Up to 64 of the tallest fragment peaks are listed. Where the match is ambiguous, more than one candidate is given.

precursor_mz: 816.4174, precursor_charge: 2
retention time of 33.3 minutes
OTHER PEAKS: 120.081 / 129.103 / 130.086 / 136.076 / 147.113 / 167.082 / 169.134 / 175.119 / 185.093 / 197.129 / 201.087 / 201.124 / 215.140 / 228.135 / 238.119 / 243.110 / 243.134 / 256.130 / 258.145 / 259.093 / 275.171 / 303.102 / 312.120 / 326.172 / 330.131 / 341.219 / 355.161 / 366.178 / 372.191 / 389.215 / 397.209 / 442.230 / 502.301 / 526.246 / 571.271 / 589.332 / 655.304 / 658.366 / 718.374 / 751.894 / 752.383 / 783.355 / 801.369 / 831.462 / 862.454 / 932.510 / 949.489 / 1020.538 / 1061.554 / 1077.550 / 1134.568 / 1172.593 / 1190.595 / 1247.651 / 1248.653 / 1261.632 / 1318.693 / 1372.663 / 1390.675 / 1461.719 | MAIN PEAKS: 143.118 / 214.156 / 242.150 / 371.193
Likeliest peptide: [+57.0215]-LAEAEETIESLNQK [likely]
Neutral mass: 1630.820 Da
Fragment matches:
y1-H2O 129.103
y1-NH3 130.086
a1 143.118
y1 147.113
internal TI-H2O 197.129
internal AE 201.087
internal SL 201.124
a2 214.156
internal TI 215.140
internal LN 228.135
b2 242.150
internal NQ 243.110
internal IE 243.134
y2-NH3 258.145
internal EE 259.093
y2 275.171
internal EAE-H2O 312.120
internal EAE 330.131
b3 371.193
y3-NH3 372.191
y3 389.215
b4 442.230
y4 502.301
b5 571.271
y5 589.332
y6 718.374
b7-H2O 783.355
b7 801.369
y7 831.462
y8 932.510
y9 1061.554
y10-H2O 1172.593
y10 1190.595
y11 1261.632
y12-H2O 1372.663
y12 1390.675
y13 1461.719

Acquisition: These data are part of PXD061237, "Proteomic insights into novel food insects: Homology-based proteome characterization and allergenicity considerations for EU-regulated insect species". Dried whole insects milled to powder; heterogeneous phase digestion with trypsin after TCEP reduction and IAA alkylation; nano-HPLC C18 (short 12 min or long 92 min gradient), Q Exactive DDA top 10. The sample was digested using trypsin. Run on Q Exactive HF.